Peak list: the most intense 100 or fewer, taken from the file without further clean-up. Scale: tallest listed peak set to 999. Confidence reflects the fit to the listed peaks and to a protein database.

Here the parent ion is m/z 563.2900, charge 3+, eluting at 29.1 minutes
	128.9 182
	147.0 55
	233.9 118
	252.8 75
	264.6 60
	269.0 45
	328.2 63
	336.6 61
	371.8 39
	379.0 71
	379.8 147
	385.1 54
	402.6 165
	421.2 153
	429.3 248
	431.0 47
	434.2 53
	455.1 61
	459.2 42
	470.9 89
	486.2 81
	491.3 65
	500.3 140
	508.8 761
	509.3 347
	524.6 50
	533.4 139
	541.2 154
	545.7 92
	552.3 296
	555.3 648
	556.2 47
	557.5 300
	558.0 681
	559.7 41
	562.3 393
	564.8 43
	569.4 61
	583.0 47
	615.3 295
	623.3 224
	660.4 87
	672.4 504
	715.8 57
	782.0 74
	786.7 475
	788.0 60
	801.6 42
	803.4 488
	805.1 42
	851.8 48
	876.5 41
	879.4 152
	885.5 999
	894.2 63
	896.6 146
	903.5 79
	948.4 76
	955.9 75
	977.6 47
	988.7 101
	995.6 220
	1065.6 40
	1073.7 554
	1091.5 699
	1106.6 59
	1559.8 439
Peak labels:
885.5 b9
508.8 b10^2+
1073.7 b11
672.4 y7
803.4 y8
1559.8 y16
615.3 y6
623.3 b7
402.6 y8^2+
541.2 y5-NH3
533.4 y10^2+
486.2 b6
1065.6 y10
Matches:
  KGSAAAHYVMGGPTANR 0.99
Mods: none | Formula: C71H114N24O22S | Calculated mass: 1686.8260 Da | Mass error: +13.1 ppm | Cleavages seen: 6 of 16 | Protein match: Glutaconyl-CoA decarboxylase, subunit alpha (gcdA, A0A975BV09) | Location: 451-467 | Precursor neutral mass: 1686.848 Da | Order not fixed by the main ion series: G2-A6, Y8-V9, G12-R17

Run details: Sample species: Desulfonema magnum str. Montpellier. Conditions of this sample: material: cells; medium: succinate; extract: whole-cell lysate, in-solution tryptic digest (shotgun). Proteins were subjected to digestion with trypsin. Acquired on Bruker Daltonics amaZon series. Fragment tolerance: 0.5 m/z.